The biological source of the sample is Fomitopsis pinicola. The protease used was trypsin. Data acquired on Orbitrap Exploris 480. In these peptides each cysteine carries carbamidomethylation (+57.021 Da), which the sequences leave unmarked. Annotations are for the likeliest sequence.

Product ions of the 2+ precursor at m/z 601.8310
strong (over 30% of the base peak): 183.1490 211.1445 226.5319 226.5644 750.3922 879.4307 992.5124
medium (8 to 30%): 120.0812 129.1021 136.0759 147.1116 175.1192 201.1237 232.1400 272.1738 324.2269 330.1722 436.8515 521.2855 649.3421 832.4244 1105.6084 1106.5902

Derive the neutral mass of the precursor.
Take the m/z, subtract 1.00728, multiply what remains by 2, and you get 1201.647 Da.

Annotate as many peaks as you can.
175.1192	y1 +R
232.1400	y2 +G
521.2855	y5 +FAA
649.3421	y6 +Q
750.3922	y7 +T
879.4307	y8 +E
992.5124	y9 +L
1105.6084	y10 +L
211.1445	b2 +PL
324.2269	b3 +L
183.1490	a2
120.0812	imm(F)

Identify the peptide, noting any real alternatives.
{"PLLETQFAAGR": 0.99}

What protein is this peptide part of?
40S ribosomal protein S8 (DAEQUDRAFT_729385, A0A165NMM2, Daedalea quercina), residues 158 to 168 (shared; other genes: 1).

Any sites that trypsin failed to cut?
It has none.

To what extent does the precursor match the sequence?
The calculated value is m/z 601.8300, and the resulting error is +1.6 ppm.

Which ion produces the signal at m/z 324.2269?
m/z 324.2269: b3, the first 3 residues (PLL), charge 1+.